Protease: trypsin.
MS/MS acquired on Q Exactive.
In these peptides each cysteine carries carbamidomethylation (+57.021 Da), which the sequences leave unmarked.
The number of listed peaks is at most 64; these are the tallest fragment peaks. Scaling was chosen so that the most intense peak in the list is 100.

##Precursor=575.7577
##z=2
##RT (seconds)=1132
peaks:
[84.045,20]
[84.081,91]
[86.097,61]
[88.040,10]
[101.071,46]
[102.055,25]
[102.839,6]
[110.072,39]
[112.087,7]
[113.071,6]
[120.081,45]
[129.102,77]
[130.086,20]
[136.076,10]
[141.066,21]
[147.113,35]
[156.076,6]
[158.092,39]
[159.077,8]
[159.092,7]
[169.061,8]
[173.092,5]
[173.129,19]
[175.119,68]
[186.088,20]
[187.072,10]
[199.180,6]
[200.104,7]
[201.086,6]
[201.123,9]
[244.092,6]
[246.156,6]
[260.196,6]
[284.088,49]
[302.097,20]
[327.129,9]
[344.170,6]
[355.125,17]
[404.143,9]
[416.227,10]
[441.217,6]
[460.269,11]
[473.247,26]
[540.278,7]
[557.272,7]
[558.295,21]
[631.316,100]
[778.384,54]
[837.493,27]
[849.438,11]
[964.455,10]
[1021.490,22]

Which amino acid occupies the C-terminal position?
R = arginine.

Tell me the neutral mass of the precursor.
The neutral mass is 1149.501 Da, from (m/z − 1.00728) × 2.

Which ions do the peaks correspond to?
84.045 imm E-H2O, 88.040 imm D, 102.055 a1, 112.087 imm R-NH3, 120.081 imm F, 158.092 y1-NH3, 159.077 a2, 169.061 b2-H2O, 175.119 y1, 187.072 b2, 244.092 GDA internal, 284.088 b3-H2O, 302.097 b3, 355.125 b4-H2O, 416.227 y4, 473.247 y5, 557.272 y6-NH3, 631.316 y7, 778.384 y8, 849.438 y9, 964.455 y10, 1021.490 y11

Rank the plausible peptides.
EGDAFGTGPGSR
Match confidence: very strong
Competing matches: n/a

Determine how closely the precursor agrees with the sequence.
The calculated value is m/z 575.7598, and the resulting error is -3.7 ppm.

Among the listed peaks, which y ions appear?
y1, y4, y5, y7, y8, y9, y10 and y11.